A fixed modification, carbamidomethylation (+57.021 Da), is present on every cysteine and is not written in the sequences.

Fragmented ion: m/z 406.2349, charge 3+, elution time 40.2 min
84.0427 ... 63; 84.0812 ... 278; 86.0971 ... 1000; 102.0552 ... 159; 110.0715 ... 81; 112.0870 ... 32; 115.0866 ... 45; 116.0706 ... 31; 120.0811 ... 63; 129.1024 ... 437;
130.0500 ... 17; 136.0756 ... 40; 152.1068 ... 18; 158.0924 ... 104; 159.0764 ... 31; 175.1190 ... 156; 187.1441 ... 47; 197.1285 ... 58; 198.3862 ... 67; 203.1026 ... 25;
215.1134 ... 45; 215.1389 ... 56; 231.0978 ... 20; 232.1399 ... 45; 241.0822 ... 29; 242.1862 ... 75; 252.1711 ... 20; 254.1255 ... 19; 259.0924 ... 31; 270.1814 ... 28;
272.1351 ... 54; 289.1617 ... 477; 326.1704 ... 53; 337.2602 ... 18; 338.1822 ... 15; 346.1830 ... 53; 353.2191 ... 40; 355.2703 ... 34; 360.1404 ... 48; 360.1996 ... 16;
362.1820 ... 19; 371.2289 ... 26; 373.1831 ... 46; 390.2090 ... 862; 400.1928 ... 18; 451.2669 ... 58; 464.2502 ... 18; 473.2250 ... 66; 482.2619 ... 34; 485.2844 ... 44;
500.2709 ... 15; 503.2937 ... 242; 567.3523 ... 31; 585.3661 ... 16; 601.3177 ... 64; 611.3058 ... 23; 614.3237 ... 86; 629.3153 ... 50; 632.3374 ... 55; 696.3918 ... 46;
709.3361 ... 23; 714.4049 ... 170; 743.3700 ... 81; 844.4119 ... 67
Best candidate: LKLTEELTGGR
Conf.: 98%
Alternatives: none in contention
Modified residues: none; Calculated mass: 1215.6823 Da; Precursor mass error: +0.5 ppm; Bonds covered: 8 of 10; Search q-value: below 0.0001; Protein: Prolyl oligopeptidase (S09 family) (A0A3Q0KVF2); Location: 350-360; Precursor neutral mass: 1215.683 Da; Order not shown by the fragments: L1-K2, T4-E5
Peak annotations:
m/z 84.08: imm(K-NH3)
m/z 86.10: imm(L/I)
m/z 102.06: imm(E)
m/z 112.09: imm(R-NH3)
m/z 158.09: y1-NH3+
m/z 159.08: int TG
m/z 175.12: y1+
m/z 187.14: int LT-CO
m/z 197.13: int LT-H2O
m/z 203.10: int TE-CO
m/z 215.11: y2-NH3+
m/z 215.14: int LT
m/z 231.10: int TE
m/z 232.14: y2+
m/z 241.08: int EE-H2O
m/z 242.19: b2+
m/z 259.09: int EE
m/z 272.14: y3-NH3+
m/z 289.16: y3+
m/z 337.26: b3-H2O+
m/z 355.27: b3+
m/z 360.14: int TEE
m/z 373.18: y4-NH3+
m/z 390.21: y4+
m/z 473.23: int LTEE
m/z 485.28: y5-H2O+
m/z 503.29: y5+
m/z 567.35: b5-H2O+
m/z 585.37: b5+
m/z 614.32: y6-H2O+
m/z 632.34: y6+
m/z 696.39: b6-H2O+
m/z 714.40: b6+
m/z 743.37: y7-H2O+
m/z 844.41: y8-H2O+

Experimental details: Material from Schistosoma mansoni was analysed. For digestion, trypsin was used.